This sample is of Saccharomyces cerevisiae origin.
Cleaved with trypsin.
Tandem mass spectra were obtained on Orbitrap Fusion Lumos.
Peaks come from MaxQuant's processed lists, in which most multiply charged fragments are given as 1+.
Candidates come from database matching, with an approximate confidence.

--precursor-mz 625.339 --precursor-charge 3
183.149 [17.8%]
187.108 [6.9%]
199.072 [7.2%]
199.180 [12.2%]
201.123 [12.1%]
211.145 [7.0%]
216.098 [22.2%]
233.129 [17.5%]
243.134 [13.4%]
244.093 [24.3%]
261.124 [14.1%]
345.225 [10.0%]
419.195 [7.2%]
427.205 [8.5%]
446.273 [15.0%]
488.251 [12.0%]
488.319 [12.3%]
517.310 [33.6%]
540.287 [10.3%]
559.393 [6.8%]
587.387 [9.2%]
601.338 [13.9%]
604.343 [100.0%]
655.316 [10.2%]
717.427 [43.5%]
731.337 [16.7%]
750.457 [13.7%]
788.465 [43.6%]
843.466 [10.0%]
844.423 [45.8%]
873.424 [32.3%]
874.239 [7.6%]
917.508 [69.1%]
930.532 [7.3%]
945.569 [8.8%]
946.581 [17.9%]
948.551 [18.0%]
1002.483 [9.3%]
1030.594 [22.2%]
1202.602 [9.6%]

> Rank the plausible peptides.
NEPYINILEALSATGLR (confidence 99%)

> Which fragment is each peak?
y6 (604.343), y9 (917.508), b7 (844.423), y8 (788.465), y7 (717.427), y5 (517.310), b2 (244.093), y10 (1030.594), a2 (216.098), internal-PY-CO (233.129), b6 (731.337), y4 (446.273), internal-PY (261.124), internal-PYINI (601.338), internal-LE (243.134), internal-LS (201.123), internal-PYIN (488.251), y3 (345.225)

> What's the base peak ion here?
m/z 604.343, ion y6, the last 6 residues (SATGLR), charge 1+.

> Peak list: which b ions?
b2, b6 and b7.

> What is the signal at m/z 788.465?
Assignment for m/z 788.465: y8, i.e. the last 8 residues (ALSATGLR), charge 1+.